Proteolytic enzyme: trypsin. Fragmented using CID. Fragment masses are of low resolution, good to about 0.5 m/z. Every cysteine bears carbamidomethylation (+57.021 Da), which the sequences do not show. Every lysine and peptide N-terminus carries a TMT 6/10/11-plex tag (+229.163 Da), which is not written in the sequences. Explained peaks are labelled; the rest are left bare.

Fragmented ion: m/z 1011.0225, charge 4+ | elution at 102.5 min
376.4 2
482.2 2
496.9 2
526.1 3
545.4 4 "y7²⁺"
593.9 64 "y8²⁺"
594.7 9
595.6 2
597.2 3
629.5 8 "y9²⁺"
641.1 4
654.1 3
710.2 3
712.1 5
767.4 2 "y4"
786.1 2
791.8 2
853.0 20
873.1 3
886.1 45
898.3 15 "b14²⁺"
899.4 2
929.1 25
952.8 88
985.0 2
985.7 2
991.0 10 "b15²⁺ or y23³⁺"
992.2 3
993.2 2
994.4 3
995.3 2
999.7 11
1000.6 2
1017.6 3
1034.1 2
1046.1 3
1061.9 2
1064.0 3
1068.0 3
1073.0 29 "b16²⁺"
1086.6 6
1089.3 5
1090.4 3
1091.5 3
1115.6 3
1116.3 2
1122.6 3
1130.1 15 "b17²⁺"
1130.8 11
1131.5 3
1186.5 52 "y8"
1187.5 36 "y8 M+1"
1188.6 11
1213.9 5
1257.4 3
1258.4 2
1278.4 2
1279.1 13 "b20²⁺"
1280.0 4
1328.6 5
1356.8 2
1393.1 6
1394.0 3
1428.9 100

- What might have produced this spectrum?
  ISVDDALQHPYINVWYDPAEVEAPPPQIYDK, probability 99%